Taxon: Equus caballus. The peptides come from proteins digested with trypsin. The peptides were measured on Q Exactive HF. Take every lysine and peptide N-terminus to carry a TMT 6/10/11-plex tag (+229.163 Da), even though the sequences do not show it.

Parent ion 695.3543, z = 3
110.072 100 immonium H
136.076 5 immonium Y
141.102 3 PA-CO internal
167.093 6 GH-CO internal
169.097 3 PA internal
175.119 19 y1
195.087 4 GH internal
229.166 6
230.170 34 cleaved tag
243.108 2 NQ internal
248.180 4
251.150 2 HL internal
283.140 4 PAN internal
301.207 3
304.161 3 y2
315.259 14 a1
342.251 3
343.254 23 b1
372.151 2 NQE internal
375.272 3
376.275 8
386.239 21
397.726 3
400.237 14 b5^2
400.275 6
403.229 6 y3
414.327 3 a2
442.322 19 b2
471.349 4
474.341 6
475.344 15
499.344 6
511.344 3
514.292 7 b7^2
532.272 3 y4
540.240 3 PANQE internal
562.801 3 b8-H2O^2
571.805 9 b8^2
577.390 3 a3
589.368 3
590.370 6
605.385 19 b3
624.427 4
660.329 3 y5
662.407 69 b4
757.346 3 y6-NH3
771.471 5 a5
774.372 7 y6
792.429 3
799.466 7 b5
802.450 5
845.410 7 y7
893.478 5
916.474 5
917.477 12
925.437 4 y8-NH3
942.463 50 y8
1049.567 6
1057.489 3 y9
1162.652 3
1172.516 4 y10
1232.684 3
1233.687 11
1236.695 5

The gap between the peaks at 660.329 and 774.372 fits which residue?
Difference 114.043, in line with asparagine (N) (residue mass 114.043).

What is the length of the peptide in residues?
16 amino acid residues.

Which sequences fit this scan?
IVYGHLDDPANQEVER (99%)

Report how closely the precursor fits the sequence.
The expected m/z is 695.3585, making the error -6.1 ppm.